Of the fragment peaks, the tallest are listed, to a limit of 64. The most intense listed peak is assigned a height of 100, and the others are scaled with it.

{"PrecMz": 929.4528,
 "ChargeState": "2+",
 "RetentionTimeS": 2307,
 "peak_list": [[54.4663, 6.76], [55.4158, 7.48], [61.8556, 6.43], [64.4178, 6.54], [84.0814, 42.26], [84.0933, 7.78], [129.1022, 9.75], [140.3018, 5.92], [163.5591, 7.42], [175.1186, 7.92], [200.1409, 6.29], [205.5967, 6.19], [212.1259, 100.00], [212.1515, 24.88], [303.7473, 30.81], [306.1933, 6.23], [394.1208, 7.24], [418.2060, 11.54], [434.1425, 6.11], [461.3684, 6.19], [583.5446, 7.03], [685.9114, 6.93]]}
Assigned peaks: imm. K-NH3 84.0814; y1 175.1186; b2 200.1409; y3 418.2060
Top candidate: KAELANQVVDQEDQDR
Chance of being right: 60%
Also possible: none
Measured neutral mass: 1856.891 Da

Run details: Source organism: Fructobacillus tropaeoli. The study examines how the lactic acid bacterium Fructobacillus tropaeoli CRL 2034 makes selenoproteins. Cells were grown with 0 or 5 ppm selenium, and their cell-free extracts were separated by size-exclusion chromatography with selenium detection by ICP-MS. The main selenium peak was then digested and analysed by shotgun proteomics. Experimental condition: strain: CRL 2034; material: cell-free extract; medium: MRSf; time: 24 h growth; extract: size-exclusion chromatography selenium peak fraction, trypsin digest. The protease here was trypsin. Fragment spectra were generated by HCD and measured on Q Exactive HF.